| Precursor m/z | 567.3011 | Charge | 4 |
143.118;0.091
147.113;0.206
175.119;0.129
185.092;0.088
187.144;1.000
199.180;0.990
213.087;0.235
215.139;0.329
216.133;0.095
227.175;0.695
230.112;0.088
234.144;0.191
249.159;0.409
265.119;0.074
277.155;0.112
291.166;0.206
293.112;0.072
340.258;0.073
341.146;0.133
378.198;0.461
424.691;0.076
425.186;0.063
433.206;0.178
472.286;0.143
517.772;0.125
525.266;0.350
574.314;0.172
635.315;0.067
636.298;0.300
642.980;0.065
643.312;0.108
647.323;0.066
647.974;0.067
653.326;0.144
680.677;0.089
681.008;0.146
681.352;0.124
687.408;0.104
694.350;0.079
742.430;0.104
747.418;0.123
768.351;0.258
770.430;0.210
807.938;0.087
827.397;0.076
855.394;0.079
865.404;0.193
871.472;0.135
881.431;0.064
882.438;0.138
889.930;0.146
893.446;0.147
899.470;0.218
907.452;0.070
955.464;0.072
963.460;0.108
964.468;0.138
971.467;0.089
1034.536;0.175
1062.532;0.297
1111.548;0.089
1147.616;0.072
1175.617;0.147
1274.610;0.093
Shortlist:
  LLIYEGNKRASGVPDQFSGSK (confidence 99%)
Precursor error: -0.0 ppm; Share of listed intensity explained: 56%; Cleavages seen: 12 of 20; Precursor neutral mass: 2265.175 Da; Residues the ladder does not order: E5-G12
Fragment matches: 147.113 y1, 185.092 internal PD-CO, 199.180 a2, 213.087 internal PD, 216.133 y2-H2O, 227.175 b2, 234.144 y2, 249.159 internal IY-CO, 265.119 internal YE-CO, 277.155 internal IY, 291.166 y3, 293.112 internal YE, 340.258 b3, 341.146 internal PDQ, 378.198 y4, 424.691 y8-NH3^2, 433.206 y8^2, 525.266 y5, 635.315 y6-H2O, 636.298 y6-NH3, 642.980 y18^3, 643.312 y18^3 isotope, 653.326 y6, 680.677 y19^3, 681.008 y19^3 isotope, 768.351 y7, 865.404 y8, 871.472 b16^2, 882.438 y17^2, 964.468 y9

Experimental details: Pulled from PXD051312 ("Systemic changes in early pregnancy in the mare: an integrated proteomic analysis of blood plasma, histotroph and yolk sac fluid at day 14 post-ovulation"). Organism of origin: Equus caballus. Proteins were proteolysed with trypsin. MS/MS fragmentation: HCD.